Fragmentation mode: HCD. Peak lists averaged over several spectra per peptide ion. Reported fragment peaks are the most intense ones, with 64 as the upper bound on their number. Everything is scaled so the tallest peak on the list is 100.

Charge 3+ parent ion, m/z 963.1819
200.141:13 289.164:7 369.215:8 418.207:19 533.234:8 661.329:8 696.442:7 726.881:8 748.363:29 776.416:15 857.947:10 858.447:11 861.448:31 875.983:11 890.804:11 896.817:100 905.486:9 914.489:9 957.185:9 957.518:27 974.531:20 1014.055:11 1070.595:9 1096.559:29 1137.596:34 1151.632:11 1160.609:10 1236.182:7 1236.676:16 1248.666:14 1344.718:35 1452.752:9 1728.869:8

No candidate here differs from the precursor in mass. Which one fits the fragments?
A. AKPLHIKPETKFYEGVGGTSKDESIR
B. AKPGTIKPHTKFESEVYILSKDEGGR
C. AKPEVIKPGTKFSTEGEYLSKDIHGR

Which one? B, AKPGTIKPHTKFESEVYILSKDEGGR. Matched b and y ions: 2 for A, 21 for B and 2 for C.

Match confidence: 0.99
Peak annotations: 289.16 (y3+) | 418.21 (y4+) | 533.23 (y5+) | 661.33 (y6+) | 748.36 (y7+) | 861.45 (y8+) | 974.53 (y9+) | 1137.60 (y10+) | 1236.68 (y11+) | 1452.75 (y13+) | 726.88 (y13++) | 1728.87 (y15+) | 1096.56 (y19++) | 1160.61 (y20++) | 1344.72 (y24++) | 896.82 (y24+++) | 200.14 (b2+) | 696.44 (b7+) | 875.98 (b16++) | 957.52 (b17++) | 1014.06 (b18++) | 1070.60 (b19++) | 957.19 (prec-H2O+++) | 369.22 (internal PGTI)